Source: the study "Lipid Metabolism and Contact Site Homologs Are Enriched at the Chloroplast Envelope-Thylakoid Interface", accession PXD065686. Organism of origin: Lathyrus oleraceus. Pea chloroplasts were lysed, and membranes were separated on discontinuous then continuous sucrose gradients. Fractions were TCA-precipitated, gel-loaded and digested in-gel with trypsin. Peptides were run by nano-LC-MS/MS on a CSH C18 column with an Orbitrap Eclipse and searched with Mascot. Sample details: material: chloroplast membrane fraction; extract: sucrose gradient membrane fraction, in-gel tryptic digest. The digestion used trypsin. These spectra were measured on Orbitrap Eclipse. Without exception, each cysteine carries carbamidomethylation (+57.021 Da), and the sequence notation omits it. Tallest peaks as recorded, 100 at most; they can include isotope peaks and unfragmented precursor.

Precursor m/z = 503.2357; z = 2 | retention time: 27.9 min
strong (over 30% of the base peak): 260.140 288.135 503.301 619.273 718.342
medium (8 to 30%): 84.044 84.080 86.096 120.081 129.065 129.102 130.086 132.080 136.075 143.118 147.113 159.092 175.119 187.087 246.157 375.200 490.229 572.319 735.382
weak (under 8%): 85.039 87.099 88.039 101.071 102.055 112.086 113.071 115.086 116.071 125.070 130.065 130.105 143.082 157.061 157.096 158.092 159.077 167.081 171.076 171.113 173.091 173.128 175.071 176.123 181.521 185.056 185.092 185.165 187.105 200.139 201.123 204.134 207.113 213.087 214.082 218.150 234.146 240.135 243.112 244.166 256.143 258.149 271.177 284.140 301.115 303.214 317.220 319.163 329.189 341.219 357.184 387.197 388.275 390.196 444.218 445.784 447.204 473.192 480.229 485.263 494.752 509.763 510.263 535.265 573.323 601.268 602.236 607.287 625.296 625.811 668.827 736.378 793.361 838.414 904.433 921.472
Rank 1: TWVEDEAR, 99%
Molecular formula: C43H64N12O16; Theoretical neutral mass: 1004.4563 Da; Error: +0.5 ppm; Backbone bonds with an ion: 7 of 7; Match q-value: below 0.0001; Protein match: SLH domain-containing protein (KIW84_022914, A0A9D4YFH8); Position in protein: 498-505; Protein's organism: Pisum sativum; Precursor neutral mass: 1004.457 Da; Order not shown by the fragments: none
Annotation:
84.04 → imm. E-H2O
88.04 → imm. D
102.06 → imm. E
112.09 → imm. R-NH3
158.09 → y1-NH3
159.09 → imm. W
175.12 → y1
176.12 → y1 M+1
246.16 → y2
260.14 → a2
288.14 → b2
357.18 → y3-H2O
375.20 → y3
387.20 → b3
473.19 → y4-NH3
490.23 → y4
601.27 → y5-H2O
602.24 → y5-NH3
619.27 → y5
718.34 → y6
904.43 → y7